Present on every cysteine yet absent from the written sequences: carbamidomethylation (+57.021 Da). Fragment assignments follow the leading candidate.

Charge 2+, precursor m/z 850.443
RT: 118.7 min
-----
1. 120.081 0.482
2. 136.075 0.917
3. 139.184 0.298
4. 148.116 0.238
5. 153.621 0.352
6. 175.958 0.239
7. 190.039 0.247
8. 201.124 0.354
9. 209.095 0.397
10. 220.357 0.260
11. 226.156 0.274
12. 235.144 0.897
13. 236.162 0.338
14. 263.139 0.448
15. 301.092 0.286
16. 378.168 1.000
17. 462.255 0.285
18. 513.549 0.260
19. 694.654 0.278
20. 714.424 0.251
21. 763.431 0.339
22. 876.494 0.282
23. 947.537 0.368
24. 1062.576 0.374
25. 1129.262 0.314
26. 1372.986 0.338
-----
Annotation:
462.255: y4
763.431: y7
876.494: y8
947.537: y9
1062.576: y10
263.139: b2
378.168: b3
235.144: a2
201.124: int TV
120.081: immonium F
136.075: immonium Y
Possible sequences: {"VYDLFDAITTVSEVK": "almost certain"}
Mods: none
Molecular formula: C78H122N16O26
Cleavages seen: 7 of 14
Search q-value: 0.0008
Neutral mass: 1698.871 Da
Residues the ladder does not order: V1-Y2, L4-F5, T9-V11, S12-K15

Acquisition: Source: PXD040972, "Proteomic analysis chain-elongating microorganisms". The sample: organism: Clostridium kluyveri-dominated enrichment culture; material: cell pellet; medium: mineral medium. Digestion enzyme: trypsin. Instrument = Q Exactive; fragmentation = HCD.